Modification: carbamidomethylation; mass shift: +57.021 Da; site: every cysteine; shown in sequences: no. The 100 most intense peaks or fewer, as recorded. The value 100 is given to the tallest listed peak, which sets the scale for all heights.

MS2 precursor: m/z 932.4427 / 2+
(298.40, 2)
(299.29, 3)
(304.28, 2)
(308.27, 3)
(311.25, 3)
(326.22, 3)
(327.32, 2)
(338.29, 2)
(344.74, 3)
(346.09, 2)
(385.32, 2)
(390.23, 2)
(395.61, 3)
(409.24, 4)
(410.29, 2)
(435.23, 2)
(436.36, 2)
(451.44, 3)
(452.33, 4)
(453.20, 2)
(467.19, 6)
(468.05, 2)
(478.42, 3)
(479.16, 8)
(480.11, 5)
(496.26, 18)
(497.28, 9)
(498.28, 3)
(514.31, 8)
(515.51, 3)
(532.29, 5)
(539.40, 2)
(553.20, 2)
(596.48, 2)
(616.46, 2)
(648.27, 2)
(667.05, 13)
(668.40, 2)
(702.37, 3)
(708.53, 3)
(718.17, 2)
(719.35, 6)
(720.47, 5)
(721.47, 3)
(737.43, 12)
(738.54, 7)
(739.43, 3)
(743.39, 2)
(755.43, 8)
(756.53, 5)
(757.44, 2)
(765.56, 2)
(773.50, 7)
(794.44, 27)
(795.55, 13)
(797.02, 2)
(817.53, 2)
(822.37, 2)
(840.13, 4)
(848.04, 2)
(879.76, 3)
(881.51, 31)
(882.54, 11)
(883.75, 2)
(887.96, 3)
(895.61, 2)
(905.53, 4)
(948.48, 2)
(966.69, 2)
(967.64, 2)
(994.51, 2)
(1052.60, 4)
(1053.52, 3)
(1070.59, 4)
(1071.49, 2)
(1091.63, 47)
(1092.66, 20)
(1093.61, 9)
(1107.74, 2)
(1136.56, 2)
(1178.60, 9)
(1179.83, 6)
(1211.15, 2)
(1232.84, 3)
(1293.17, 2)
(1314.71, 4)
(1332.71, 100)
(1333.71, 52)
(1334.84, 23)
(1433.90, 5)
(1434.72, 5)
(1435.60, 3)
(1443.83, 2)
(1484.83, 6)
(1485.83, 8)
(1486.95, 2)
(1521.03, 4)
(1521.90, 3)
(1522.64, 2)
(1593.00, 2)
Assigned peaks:
y2: 304.28
b4-H2O: 326.22
y3: 467.19
y3 13C: 468.05
b6-H2O: 514.31
b6: 532.29
y12++: 667.05
b8-H2O: 668.40
b9-H2O: 755.43
b9: 773.50
y6: 794.44
y6 13C: 795.55
y7: 881.51
y7 13C: 882.54
y8: 994.51
b12-H2O: 1052.60
b12: 1070.59
b12 13C: 1071.49
y9: 1091.63
y9 13C: 1092.66
y10: 1178.60
y12-H2O: 1314.71
y12: 1332.71
y12 13C: 1333.71
y13: 1433.90
y13 13C: 1434.72
Best hit: ANSASTPGSPLSPTEYER
Assignment confidence: high
Modifications: none; Calculated monoisotopic mass: 1862.8646 Da; Error: +3.3 ppm; Matched intensity: 59%; Bonds covered: 9 of 17; Order not fixed by the main ion series: A1-S5, P7-G8, P13-E15, E17-R18

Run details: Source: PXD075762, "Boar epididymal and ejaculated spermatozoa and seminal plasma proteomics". In terms of species, the sample is from Sus scrofa domesticus. Recorded for this sample: strain: Pietrain; material: ejaculated spermatozoa; health: mature fertile; fraction: gel band 19; extract: SDS extraction, SDS-PAGE in-gel tryptic digest. Cleaved with trypsin. MS/MS on LTQ Orbitrap Velos, fragmentation by CID. Fragment m/z values are accurate only to about 0.5.